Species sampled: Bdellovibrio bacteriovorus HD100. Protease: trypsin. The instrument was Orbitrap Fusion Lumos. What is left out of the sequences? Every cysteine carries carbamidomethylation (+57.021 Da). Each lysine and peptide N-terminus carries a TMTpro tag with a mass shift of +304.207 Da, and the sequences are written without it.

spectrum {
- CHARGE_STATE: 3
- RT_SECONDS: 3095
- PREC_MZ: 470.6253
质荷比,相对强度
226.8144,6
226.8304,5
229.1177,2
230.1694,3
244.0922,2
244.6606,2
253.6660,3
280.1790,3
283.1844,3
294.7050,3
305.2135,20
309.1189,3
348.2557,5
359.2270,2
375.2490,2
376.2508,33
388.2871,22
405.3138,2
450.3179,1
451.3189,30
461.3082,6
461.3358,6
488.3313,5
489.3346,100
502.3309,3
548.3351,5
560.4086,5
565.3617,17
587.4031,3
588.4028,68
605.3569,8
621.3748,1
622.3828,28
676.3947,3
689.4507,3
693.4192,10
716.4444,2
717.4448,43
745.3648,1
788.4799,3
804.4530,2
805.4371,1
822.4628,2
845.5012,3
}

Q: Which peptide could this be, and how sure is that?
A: ALVEAGNK, 0.99

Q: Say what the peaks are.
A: 229.1177 [int VE], 283.1844 [y2^2], 305.2135 [cleaved tag], 348.2557 [a1], 376.2508 [b1], 451.3189 [y1], 461.3358 [a2], 489.3346 [b2], 548.3351 [y2-NH3], 560.4086 [a3], 565.3617 [y2], 588.4028 [b3], 605.3569 [y3-NH3], 622.3828 [y3], 676.3947 [y4-NH3], 689.4507 [a4], 693.4192 [y4], 717.4448 [b4], 788.4799 [b5], 804.4530 [y5-H2O], 805.4371 [y5-NH3], 822.4628 [y5], 845.5012 [b6]